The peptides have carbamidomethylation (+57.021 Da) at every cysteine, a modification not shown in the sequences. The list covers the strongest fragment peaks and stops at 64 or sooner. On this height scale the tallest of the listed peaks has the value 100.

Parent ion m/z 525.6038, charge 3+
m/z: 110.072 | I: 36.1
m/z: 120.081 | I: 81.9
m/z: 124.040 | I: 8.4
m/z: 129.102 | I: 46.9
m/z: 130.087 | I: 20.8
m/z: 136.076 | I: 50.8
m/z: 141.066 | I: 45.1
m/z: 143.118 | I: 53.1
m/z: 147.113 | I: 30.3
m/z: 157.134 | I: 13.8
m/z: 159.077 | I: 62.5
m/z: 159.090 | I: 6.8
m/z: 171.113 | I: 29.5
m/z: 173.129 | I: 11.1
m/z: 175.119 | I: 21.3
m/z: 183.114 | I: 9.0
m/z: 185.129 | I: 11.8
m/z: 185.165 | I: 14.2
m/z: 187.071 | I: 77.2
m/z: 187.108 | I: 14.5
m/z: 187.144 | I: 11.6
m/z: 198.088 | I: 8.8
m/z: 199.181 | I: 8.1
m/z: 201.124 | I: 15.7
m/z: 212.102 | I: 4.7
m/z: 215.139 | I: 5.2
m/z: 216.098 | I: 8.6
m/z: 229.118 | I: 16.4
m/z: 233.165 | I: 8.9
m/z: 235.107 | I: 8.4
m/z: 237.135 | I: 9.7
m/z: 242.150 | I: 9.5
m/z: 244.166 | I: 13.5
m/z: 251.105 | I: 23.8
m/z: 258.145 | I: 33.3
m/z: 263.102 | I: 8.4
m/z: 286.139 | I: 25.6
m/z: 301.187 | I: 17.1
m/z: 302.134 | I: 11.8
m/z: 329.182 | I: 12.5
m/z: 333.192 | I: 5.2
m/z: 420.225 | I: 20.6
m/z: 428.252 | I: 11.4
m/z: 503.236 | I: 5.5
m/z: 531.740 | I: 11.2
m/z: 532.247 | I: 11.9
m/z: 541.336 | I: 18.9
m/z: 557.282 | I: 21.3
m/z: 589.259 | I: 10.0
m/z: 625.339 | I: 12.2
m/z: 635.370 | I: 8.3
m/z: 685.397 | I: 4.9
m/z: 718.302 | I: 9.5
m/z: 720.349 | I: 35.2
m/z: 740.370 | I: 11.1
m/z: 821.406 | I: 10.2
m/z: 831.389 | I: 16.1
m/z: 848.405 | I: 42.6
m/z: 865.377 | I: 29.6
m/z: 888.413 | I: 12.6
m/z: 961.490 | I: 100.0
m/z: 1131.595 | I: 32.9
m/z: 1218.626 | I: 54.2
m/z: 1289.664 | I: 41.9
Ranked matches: {"GEVASGILQYHSWK": "99%"}
PTMs: none | Elemental formula: C72H107N19O21 | Calculated monoisotopic mass: 1573.7889 Da | Precursor error: +0.4 ppm | Bonds covered: 11 of 13 | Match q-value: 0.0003 | Observed mass: 1573.790 Da | Order taken from the database: G1-E2, G6-I7
Ion assignments: immonium H (110.07); y1-H2O (129.10); y1-NH3 (130.09); immonium Y (136.08); internal VA-CO (143.12); y1 (147.11); a2 (159.08); immonium W (159.09); internal VA (171.11); b2 (187.07); internal ASG-H2O (198.09); internal EV-CO (201.12); internal ASG (216.10); internal EV (229.12); internal LQ (242.15); a3 (258.15); b3 (286.14); internal ASGI (329.18); y2 (333.19); y3 (420.23); y4 (557.28); y5 (720.35); y6 (848.41); y7 (961.49); y9 (1131.60); y10 (1218.63); y11 (1289.66)

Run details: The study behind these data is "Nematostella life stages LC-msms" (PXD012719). In terms of species, the sample is from Nematostella vectensis. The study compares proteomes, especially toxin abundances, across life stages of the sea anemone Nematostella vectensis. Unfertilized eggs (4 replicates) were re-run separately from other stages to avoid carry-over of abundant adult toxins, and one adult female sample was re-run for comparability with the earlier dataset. Proteins were digested with trypsin. Instrument: Q Exactive. Fragment peaks have been charge-reduced to 1+ wherever their charge could be determined.